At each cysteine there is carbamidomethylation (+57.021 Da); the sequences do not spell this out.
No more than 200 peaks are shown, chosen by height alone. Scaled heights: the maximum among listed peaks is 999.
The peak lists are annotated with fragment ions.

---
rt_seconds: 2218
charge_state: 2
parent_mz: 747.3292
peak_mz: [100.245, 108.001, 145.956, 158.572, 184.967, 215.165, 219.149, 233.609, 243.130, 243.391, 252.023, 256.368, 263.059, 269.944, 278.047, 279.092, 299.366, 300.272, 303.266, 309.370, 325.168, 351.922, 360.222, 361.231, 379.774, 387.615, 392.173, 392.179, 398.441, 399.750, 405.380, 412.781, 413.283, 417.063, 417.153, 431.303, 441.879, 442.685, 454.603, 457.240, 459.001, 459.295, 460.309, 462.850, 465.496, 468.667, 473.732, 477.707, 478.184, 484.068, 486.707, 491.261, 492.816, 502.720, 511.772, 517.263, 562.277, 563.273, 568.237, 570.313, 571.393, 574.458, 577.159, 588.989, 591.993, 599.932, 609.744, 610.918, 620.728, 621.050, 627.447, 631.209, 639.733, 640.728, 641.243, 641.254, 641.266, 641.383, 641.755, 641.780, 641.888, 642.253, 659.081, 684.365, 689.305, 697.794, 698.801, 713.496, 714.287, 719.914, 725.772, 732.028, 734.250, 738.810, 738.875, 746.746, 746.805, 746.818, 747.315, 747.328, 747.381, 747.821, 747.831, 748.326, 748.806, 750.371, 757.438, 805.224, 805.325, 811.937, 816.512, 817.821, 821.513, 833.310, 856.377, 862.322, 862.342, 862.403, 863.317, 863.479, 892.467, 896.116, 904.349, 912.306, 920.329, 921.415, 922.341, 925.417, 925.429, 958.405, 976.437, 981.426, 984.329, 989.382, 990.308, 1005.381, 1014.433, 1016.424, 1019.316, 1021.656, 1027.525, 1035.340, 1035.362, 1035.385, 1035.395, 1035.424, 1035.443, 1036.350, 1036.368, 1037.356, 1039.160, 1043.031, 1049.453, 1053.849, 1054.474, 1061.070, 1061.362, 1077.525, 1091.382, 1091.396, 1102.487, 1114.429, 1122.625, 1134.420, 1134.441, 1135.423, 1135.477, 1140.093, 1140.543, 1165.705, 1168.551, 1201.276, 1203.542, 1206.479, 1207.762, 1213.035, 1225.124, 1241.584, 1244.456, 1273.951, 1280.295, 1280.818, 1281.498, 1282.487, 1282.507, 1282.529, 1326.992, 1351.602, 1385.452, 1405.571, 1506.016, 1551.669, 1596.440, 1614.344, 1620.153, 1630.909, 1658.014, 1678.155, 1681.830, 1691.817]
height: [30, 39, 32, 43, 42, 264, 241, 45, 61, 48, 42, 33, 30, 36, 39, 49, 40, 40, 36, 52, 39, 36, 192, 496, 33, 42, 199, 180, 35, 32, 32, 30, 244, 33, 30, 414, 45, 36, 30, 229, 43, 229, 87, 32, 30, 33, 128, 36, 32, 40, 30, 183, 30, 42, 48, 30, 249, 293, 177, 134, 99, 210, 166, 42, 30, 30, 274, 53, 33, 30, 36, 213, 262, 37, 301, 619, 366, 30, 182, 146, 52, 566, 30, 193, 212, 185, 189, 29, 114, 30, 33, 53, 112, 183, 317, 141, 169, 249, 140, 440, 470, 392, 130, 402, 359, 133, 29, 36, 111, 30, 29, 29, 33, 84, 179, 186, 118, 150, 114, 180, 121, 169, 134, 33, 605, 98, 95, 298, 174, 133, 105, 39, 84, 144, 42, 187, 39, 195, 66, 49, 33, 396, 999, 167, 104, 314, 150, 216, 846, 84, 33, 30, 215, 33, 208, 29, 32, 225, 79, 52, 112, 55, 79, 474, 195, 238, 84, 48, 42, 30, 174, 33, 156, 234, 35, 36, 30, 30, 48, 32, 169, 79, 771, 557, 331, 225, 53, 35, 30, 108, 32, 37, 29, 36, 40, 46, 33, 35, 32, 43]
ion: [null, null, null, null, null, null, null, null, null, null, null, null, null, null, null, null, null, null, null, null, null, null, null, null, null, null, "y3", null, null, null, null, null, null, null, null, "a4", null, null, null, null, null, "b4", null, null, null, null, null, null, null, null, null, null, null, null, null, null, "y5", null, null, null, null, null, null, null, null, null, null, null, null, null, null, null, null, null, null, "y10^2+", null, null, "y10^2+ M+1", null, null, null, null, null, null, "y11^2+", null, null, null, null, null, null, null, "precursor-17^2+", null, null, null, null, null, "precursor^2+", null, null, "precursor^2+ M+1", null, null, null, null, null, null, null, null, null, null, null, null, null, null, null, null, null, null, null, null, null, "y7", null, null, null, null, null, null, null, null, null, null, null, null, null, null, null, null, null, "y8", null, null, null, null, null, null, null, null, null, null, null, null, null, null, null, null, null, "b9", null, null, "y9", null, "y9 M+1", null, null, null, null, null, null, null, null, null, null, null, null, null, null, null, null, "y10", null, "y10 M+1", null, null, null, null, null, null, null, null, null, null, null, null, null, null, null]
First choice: VIFVDDY(+79.97)AVGCR, probability 99%
Modifications: phosphorylation on Y7
Intensity explained: 23%
Bond coverage: 7 of 11
Precursor neutral mass: 1492.644 Da
Residues whose order the peaks leave open: D6-Y7, A8-V9, G10-R12

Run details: The sample originates from Homo sapiens. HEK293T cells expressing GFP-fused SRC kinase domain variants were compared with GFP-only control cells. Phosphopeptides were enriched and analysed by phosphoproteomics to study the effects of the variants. Recorded for this sample: strain: HEK293T; material: cell lysate; extract: TiO2 phosphopeptide enrichment. The protease here was trypsin.